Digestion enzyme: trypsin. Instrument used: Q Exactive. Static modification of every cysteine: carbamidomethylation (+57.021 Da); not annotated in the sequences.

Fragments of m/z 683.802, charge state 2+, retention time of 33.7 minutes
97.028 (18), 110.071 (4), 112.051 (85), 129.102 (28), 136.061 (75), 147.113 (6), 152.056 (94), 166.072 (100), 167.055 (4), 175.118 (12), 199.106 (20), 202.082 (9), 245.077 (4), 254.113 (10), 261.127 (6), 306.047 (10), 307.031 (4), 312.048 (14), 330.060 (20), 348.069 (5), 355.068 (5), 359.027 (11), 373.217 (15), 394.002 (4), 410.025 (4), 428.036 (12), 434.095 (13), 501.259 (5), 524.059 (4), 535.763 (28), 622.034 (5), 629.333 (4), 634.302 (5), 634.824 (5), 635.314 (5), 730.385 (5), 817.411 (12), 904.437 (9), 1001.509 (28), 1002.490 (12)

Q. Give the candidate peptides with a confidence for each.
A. TPS[+79.9663]PSSTQQPTR
ID confidence: almost certain, 99%

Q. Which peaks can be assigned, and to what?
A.
mz,ion
175.118,y1
199.106,b2
373.217,y3
501.259,y9^2
535.763,y10-98^2
629.333,y5
634.824,parent-98^2
730.385,y6
817.411,y7
904.437,y8
1001.509,y9

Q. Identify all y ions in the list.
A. y1, y3, y5, y6, y7, y8 and y9.

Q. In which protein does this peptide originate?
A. Rabenosyn, RAB effector (RBSN, H9FYC8, Macaca mulatta), residues 588 to 599 (not unique: other genes encoding it, 1).